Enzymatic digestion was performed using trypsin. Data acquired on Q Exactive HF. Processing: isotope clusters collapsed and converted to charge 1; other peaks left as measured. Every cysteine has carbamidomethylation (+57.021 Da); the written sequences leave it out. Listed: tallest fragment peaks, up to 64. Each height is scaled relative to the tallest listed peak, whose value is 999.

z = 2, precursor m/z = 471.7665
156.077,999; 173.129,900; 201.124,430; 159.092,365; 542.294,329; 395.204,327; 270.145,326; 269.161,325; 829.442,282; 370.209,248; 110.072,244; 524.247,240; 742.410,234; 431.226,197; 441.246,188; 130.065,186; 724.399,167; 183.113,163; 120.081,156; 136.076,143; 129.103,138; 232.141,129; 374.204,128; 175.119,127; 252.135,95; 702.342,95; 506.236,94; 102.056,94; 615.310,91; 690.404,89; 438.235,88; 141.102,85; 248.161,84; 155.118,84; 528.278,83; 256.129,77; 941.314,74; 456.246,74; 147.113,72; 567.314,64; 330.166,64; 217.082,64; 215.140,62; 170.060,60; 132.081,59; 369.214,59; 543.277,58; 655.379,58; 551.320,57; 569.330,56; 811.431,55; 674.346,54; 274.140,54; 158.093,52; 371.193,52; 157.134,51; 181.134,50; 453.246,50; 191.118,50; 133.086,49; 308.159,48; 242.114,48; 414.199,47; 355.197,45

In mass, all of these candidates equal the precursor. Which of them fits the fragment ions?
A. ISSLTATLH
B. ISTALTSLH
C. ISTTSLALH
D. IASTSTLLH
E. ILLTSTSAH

Candidate A.

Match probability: 99%
Interpreted peaks: y1 = 156.08, y2 = 269.16, y3 = 370.21, y4 = 441.25, y5 = 542.29, y6 = 655.38, y7 = 742.41, y8 = 829.44, b2 = 201.12, y7-H2O = 724.40, y8-H2O = 811.43, b2-H2O = 183.11, b3-H2O = 270.15, a2 = 173.13, internal LT = 215.14, internal TAT-H2O = 256.13, internal TAT = 274.14, imm(H) = 110.07